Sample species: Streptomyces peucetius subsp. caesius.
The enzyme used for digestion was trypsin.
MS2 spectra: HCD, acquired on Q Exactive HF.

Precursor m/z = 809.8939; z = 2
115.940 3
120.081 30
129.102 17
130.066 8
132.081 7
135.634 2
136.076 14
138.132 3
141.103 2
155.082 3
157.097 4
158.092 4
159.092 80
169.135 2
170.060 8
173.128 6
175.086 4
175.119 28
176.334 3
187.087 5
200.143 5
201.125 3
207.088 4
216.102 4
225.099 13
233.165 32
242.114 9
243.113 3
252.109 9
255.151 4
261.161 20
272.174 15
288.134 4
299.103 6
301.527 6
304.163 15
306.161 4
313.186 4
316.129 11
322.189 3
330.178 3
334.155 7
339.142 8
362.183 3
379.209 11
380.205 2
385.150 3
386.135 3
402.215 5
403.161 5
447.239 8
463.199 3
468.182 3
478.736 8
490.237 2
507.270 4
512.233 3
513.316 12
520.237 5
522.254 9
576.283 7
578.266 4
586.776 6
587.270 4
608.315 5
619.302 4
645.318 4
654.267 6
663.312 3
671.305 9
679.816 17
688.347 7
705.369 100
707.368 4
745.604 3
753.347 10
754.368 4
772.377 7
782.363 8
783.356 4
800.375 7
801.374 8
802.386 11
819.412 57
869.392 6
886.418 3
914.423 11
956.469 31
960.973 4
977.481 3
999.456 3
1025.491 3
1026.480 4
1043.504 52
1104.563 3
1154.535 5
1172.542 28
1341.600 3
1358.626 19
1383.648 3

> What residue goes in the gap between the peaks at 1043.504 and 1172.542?
The separation is 129.038, consistent with glutamate (E) at residue mass 129.043.

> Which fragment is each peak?
  175.12 y1
  322.19 y2
  379.21 y3
  507.27 y4
  608.32 y5
  705.37 y6
  819.41 y7
  956.47 y8
  478.74 y8^2+
  1043.50 y9
  522.25 y9^2+
  1172.54 y10
  586.78 y10^2+
  1358.63 y11
  679.82 y11^2+
  753.35 y12^2+
  261.16 b2
  447.24 b3
  576.28 b4
  663.31 b5
  800.38 b6
  914.42 b7
  158.09 y1-17
  362.18 y3-17
  490.24 y4-17
  688.35 y6-17
  802.39 y7-17
  1025.49 y9-18
  1026.48 y9-17
  1154.54 y10-18
  578.27 y10-17^2+
  1341.60 y11-17
  671.31 y11-17^2+
  782.36 b6-18
  233.17 a2
  772.38 a6
  886.42 a7
  801.37 precursor-17^2+
  207.09 int SH-18
  225.10 int SH
  252.11 int HN
  288.13 int WE-28
  306.16 int FW-28
  316.13 int WE
  334.16 int FW
  339.14 int SHN
  385.15 int WES-18
  403.16 int WES
  463.20 int FWE
  468.18 int ESHN
  120.08 F immonium
  159.09 W immonium

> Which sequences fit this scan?
  LFWESHNPTQGFR, firm